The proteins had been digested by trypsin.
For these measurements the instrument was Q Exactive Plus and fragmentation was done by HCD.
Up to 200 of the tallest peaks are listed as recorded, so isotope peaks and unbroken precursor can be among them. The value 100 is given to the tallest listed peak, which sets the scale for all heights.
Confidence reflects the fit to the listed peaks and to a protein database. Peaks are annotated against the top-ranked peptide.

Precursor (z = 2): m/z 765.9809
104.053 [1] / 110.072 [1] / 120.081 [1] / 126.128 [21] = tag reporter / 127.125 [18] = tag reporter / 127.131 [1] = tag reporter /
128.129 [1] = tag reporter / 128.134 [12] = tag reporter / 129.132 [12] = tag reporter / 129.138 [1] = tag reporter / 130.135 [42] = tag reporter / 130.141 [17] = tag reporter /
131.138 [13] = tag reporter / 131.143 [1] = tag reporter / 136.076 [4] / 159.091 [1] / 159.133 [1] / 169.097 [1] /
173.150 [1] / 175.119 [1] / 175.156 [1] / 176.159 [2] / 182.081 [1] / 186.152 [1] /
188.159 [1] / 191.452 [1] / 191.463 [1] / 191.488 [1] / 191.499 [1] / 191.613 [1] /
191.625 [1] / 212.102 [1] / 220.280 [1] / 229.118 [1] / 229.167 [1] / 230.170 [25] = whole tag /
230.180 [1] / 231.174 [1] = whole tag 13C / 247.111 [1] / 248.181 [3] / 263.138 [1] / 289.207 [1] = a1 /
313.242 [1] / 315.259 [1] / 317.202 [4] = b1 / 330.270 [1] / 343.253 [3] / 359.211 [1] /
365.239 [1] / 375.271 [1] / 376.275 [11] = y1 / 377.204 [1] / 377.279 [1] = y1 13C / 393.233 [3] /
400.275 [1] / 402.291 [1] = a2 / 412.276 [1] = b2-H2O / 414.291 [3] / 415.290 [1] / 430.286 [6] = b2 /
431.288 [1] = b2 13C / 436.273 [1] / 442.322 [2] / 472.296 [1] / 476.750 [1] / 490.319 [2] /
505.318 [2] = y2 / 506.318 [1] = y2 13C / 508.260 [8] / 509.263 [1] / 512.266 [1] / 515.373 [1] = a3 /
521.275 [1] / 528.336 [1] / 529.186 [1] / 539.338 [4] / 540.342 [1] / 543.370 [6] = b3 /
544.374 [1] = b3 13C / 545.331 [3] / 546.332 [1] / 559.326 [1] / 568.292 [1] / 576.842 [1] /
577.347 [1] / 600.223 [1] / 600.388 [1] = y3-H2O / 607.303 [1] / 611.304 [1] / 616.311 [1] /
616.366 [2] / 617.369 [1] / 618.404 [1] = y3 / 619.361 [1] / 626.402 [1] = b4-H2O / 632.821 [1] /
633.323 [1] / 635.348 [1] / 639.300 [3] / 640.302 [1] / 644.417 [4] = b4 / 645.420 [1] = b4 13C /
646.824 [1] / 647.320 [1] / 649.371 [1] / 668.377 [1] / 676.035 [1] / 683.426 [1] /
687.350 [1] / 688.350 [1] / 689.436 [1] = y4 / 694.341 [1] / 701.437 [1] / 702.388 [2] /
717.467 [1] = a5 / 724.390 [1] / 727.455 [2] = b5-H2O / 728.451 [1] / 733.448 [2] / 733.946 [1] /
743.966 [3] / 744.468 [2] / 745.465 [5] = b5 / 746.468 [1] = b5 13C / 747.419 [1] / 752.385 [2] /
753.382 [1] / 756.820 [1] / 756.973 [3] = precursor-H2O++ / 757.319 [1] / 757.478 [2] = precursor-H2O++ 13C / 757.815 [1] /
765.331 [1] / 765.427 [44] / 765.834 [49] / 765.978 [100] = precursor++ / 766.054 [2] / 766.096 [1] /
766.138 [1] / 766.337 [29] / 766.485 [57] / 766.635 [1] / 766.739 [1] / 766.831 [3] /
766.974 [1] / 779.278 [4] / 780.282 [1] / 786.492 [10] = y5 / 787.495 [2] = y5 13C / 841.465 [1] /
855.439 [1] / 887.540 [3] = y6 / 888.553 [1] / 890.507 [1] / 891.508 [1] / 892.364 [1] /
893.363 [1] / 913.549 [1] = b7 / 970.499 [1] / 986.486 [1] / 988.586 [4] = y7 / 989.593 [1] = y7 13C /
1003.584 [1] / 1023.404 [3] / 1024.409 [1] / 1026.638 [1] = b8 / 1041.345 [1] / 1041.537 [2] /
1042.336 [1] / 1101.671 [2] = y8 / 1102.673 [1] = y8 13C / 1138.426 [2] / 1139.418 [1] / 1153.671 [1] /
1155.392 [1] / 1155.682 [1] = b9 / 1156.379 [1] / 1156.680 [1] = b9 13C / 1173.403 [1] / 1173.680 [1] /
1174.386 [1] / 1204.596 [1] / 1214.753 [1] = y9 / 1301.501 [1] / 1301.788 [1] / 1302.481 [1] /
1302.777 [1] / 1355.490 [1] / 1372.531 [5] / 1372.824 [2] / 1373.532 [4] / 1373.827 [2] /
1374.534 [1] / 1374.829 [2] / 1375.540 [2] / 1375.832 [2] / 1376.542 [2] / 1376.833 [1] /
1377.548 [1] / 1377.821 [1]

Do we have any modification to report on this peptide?
Yes. To be listed: a TMT 6/10/11-plex tag on the N-terminus and a TMT 6/10/11-plex tag on K10.

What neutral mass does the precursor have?
With 1.00728 as the proton mass, (m/z − 1.00728) × 2 = 1529.947 Da.

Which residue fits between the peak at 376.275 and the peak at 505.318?
Observed difference: 129.043. Matching residue: glutamate (E). Residue mass: 129.043.

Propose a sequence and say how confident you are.
* [+229.1629]-SILTTPALEK[+229.1629], 99%

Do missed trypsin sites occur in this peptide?
No, none.

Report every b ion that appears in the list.
b1, b2, b3, b4, b5, b7, b8 and b9.